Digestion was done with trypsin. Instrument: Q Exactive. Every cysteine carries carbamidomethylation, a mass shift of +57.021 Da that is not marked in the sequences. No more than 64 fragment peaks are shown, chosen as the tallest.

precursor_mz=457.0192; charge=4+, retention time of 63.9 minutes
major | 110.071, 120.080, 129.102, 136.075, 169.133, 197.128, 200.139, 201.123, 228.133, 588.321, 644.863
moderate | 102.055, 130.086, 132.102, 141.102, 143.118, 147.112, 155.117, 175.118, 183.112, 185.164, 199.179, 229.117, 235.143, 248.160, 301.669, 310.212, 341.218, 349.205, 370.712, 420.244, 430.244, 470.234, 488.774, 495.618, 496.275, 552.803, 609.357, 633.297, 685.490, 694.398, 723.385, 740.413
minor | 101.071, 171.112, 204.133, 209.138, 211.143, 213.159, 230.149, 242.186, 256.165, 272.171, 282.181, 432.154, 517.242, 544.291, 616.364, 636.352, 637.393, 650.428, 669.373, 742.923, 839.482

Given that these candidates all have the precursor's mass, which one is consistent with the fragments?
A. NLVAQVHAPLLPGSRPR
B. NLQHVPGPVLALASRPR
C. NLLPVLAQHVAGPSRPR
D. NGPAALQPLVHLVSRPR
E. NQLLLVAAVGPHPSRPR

Choose C, NLLPVLAQHVAGPSRPR. Number of matched b and y ions: 4 for A, 3 for B, 18 for C, 2 for D and 2 for E.

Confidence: 99%
Fragment ions:
200.139: a2
644.863: y12^2+
588.321: y11^2+
110.071: H immonium
228.133: b2
694.398: y13^2+
488.774: y9^2+
495.618: y14^3+
341.218: b3
175.118: y1
740.413: y7
723.385: y7-NH3
552.803: y10^2+
420.244: y8^2+
370.712: y7^2+
310.212: int LPV
430.244: y12^3+
742.923: y14^2+
650.428: b6
272.171: y2
839.482: y8
636.352: y12-NH3^2+
669.373: y6
101.071: Q immonium
544.291: y10-NH3^2+